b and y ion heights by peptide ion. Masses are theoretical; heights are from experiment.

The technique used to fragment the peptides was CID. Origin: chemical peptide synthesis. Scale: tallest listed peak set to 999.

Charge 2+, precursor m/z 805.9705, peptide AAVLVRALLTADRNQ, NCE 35
242.15[20] [b3]
341.22[30] [b7²⁺]
355.23[70] [b4]
397.77[20] [b8²⁺]
417.22[569] [y3]
454.30[30] [b5]
501.27[20] [y9²⁺]
504.83[90] [b10²⁺]
532.25[70] [y4]
540.35[20] [b11²⁺]
579.32[30] [y10²⁺]
597.86[20] [b12²⁺]
603.28[130] [y5]
610.40[250] [b6]
628.86[50] [y11²⁺]
675.91[360] [b13²⁺]
681.44[80] [b7]
685.40[50] [y12²⁺]
704.33[240] [y6]
732.94[539] [b14²⁺]
734.93[60] [y13²⁺]
770.45[100] [y14²⁺]
794.52[140] [b8]
817.42[110] [y7]
907.61[200] [b9]
930.50[140] [y8]
1001.54[390] [y9]
1008.66[140] [b10]
1079.69[170] [b11]
1194.72[999] [b12]
1464.86[150] [b14]

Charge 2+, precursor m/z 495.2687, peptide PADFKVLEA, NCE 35
169.10[200] [b2]
219.10[100] [y2]
284.12[170] [b3]
329.68[10] [b6²⁺]
332.18[60] [y3]
386.22[60] [b7²⁺]
431.25[280] [y4]
450.74[999] [b8²⁺]
559.34[230] [y5]
658.36[150] [b6]
706.41[180] [y6]
771.44[380] [b7]
821.44[829] [y7]
892.48[300] [y8]
900.48[90] [b8]

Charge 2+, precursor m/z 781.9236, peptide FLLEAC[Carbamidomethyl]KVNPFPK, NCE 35
244.17[220] [y2]
261.16[150] [b2]
374.24[70] [b3]
391.23[50] [y3]
415.25[20] [y7²⁺]
481.26[20] [b8²⁺]
488.29[330] [y4]
495.27[60] [y8²⁺]
503.29[60] [b4]
530.78[90] [y9²⁺]
538.28[40] [b9²⁺]
574.32[70] [b5]
586.81[140] [b10²⁺]
595.31[220] [y10²⁺]
602.33[420] [y5]
651.85[999] [y11²⁺]
660.34[30] [b11²⁺]
701.40[330] [y6]
708.87[200] [b12²⁺]
734.35[130] [b6]
829.49[240] [y7]
862.45[90] [b7]
961.52[370] [b8]
989.52[569] [y8]
1060.56[699] [y9]
1075.56[460] [b9]
1172.61[70] [b10]
1189.60[370] [y10]
1302.69[280] [y11]
1319.68[849] [b11]
1415.77[20] [y12]
1416.73[30] [b12]

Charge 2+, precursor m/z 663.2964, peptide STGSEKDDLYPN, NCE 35
230.11[340] [y2]
393.18[80] [y3]
540.75[200] [y9²⁺]
548.74[20] [b10²⁺]
597.27[230] [b11²⁺]
736.31[10] [y6]
864.41[20] [y7]
933.42[130] [b9]
1080.48[20] [y9]
1096.48[999] [b10]
1137.51[10] [y10]

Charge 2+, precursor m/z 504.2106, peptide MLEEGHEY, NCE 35
182.08[30] [y1]
245.13[340] [b2]
374.17[110] [b3]
382.15[20] [y6²⁺]
413.67[50] [b7²⁺]
438.69[40] [y7²⁺]
448.18[20] [y3]
634.25[240] [y5]
697.30[40] [b6]
763.29[999] [y6]
826.34[40] [b7]
876.37[170] [y7]

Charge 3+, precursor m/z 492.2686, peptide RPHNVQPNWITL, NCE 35
233.15[210] [y2]
254.16[30] [b2]
302.67[10] [b5²⁺]
346.23[10] [y3]
366.70[40] [b6²⁺]
415.23[60] [b7²⁺]
472.25[20] [b8²⁺]
565.29[110] [b9²⁺]
621.83[999] [b10²⁺]
672.35[430] [b11²⁺]

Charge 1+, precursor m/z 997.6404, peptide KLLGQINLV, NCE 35
355.27[30] [b3]
412.29[100] [b4]
540.35[110] [b5]
643.38[30] [y6]
653.43[490] [b6]
756.46[70] [y7]
767.48[260] [b7]
869.55[100] [y8]
880.56[999] [b8]

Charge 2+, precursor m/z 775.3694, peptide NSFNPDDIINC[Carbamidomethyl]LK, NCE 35
260.20[20] [y2]
349.15[140] [b3]
420.23[40] [y3]
463.19[200] [b4]
534.27[200] [y4]
544.28[70] [y9²⁺]
601.30[60] [y10²⁺]
647.35[150] [y5]
675.27[170] [b6]
718.35[40] [y12²⁺]
760.44[80] [y6]
790.30[20] [b7]
875.47[50] [y7]
903.38[40] [b8]
990.49[30] [y8]
1016.47[60] [b9]
1087.55[999] [y9]
1130.51[20] [b10]
1201.59[310] [y10]
1290.54[20] [b11]
1348.66[50] [y11]
1403.63[30] [b12]

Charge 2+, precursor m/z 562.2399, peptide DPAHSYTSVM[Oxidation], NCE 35
166.05[150] [y1]
265.12[130] [y2]
284.12[30] [b3]
336.14[30] [b6²⁺]
352.15[110] [y3]
421.18[40] [b4]
430.18[40] [b8²⁺]
453.20[140] [y4]
456.20[30] [y8²⁺]
479.72[70] [b9²⁺]
504.73[170] [y9²⁺]
508.22[30] [b5]
616.26[20] [y5]
671.28[170] [b6]
703.30[60] [y6]
772.33[290] [b7]
840.36[20] [y7]
859.36[190] [b8]
958.43[999] [b9]

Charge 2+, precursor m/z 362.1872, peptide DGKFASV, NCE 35
118.09[340] [y1]
173.06[90] [b2]
205.12[390] [y2]
276.16[40] [y3]
301.15[90] [b3]
303.65[140] [b6²⁺]
304.67[60] [y6²⁺]
423.22[150] [y4]
448.22[50] [b4]
519.26[460] [b5]
551.32[200] [y5]
606.29[999] [b6]
608.34[30] [y6]